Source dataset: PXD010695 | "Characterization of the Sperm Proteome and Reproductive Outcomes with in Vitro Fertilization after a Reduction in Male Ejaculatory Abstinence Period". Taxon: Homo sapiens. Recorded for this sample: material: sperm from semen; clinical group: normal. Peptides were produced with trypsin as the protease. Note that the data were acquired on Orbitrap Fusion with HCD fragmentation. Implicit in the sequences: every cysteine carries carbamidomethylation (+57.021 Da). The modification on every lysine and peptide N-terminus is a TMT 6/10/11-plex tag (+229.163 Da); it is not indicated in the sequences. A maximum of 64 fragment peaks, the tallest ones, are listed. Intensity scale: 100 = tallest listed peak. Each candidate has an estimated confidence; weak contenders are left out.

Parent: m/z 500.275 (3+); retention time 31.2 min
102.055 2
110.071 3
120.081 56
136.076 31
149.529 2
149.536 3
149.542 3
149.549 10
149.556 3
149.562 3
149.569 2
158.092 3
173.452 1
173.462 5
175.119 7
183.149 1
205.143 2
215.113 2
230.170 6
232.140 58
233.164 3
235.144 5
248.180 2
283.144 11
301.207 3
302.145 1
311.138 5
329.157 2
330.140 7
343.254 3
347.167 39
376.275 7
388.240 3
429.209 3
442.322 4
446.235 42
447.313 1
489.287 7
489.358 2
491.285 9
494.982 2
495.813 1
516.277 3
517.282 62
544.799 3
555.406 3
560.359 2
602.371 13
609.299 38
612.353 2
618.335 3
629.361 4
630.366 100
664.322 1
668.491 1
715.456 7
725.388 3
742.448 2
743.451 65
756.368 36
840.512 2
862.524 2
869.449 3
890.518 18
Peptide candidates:
1. ASELLFYVN(deam)GR (prob. 99%)
Modified residues: deamidation on N9 | Elemental formula: C66[13C]4H108N15[15N]O20 | Calculated monoisotopic mass: 1497.8030 Da | Explained intensity: 86% | Backbone bonds with an ion: 10 of 10 | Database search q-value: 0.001 | From protein: Aldehyde oxidase (AOX1, Q06278) | Taxon: Homo sapiens | Precursor neutral mass: 1497.803 Da | Order not fixed by the main ion series: none
Peaks accounted for:
* 102.055 = Imm-E
* 120.081 = Imm-F
* 136.076 = Imm-Y
* 158.092 = y1-NH3
* 175.119 = y1
* 215.113 = y2-NH3
* 230.170 = whole tag
* 232.140 = y2
* 283.144 = int FY-CO
* 301.207 = b1
* 311.138 = int FY
* 329.157 = y3-H2O
* 330.140 = y3-NH3
* 347.167 = y3
* 388.240 = b2
* 429.209 = y4-NH3
* 446.235 = y4
* 489.287 = a3
* 517.282 = b3
* 602.371 = a4
* 609.299 = y5
* 612.353 = b4-H2O
* 630.366 = b4
* 715.456 = a5
* 743.451 = b5
* 756.368 = y6
* 862.524 = a6
* 869.449 = y7
* 890.518 = b6